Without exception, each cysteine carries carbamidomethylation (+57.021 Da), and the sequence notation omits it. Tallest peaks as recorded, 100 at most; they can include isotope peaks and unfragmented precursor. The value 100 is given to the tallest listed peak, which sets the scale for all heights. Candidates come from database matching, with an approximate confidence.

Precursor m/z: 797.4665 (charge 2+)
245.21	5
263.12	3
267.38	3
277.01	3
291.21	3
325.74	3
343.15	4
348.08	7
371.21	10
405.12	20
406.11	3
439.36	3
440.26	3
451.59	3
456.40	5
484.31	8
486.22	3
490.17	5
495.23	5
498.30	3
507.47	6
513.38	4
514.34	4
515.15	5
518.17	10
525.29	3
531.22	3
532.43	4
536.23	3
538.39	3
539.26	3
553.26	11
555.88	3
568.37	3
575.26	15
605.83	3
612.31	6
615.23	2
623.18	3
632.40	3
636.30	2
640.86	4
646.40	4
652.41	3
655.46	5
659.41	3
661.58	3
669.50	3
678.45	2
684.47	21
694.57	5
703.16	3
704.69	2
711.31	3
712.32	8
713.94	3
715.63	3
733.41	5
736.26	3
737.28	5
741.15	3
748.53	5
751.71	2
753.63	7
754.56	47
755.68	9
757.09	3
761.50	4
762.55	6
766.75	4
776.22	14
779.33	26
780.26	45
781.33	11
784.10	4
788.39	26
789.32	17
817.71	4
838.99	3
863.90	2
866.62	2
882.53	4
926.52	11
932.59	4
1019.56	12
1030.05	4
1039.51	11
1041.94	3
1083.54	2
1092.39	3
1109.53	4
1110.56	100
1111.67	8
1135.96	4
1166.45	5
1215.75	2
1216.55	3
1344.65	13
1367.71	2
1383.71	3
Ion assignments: y5 = 575.26 | y6 +H = 712.32 | y8 +LT = 926.52 | y10 +PS = 1110.56 | y13 +SGL = 1367.71 | y13^2 = 684.47 | b4 = 371.21 | b5 +L = 484.31 | b9 = 882.53 | b10 +H = 1019.56 | b12 +PV = 1215.75 | b13 +E = 1344.65 | a4 = 343.15 | a6 = 553.26 | p-18^2 = 788.39 | y10 iso1 = 1111.67
Proposed peptides: {"LISGLPSLTHPVEPK[Label:13C(6)]": "99%"}
Mods: a heavy SILAC label on K15
Formula: C67[13C]6H122N18O21
Precursor mass error: -3.1 ppm
Cleavages seen: 8 of 14
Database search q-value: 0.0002
Protein's organism: Mus musculus
Precursor neutral mass: 1592.918 Da

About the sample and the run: Organism(s): Mus musculus. Experimental condition: strain: TtT/GF; material: cultured cells; silac mix: vehicle (light) and TGFβ (heavy); fraction: fraction 15. enzyme=trypsin. The instrument in this experiment was LTQ Orbitrap. Low-resolution MS/MS; allow 0.5 m/z on fragment masses.